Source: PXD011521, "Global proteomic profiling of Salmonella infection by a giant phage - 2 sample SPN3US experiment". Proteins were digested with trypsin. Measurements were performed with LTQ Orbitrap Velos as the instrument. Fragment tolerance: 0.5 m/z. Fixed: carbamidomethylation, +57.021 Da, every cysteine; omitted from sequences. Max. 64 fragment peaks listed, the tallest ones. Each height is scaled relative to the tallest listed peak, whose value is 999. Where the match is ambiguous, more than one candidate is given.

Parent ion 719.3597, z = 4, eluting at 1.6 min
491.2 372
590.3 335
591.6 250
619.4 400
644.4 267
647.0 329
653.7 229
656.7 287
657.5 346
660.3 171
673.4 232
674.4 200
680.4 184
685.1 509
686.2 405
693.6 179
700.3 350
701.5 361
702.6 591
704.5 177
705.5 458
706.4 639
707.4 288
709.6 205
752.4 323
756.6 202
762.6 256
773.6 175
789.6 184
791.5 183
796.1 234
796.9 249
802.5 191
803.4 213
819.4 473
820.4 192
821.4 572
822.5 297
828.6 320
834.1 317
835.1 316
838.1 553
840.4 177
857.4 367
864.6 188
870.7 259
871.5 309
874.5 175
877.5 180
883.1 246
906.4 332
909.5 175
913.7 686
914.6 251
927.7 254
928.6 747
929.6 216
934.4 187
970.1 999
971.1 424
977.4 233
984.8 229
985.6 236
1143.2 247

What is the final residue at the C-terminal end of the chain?
R = arginine.

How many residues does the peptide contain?
26 residues.

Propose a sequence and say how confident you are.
{"IDQLSSDVQTLNAKVDQLSNDVNAMR": "very strong, 99%"}

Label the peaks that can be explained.
* 491.2 = y4
* 590.3 = y5
* 644.4 = b6
* 693.6 = b13^2
* 705.5 = y6
* 819.4 = y7
* 820.4 = y7 M+1
* 838.1 = y15^2
* 840.4 = b8-H2O or y23^3
* 864.6 = b16^2
* 883.1 = y24^3
* 906.4 = y8
* 928.6 = b17^2
* 1143.2 = b21^2

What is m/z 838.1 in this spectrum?
The peak at m/z 838.1 is y15^2: the last 15 residues (NAKVDQLSNDVNAMR), charge 2+.

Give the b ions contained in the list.
b6, b13, b16, b17 and b21.

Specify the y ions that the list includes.
y4, y5, y6, y7, y8, y15 and y24.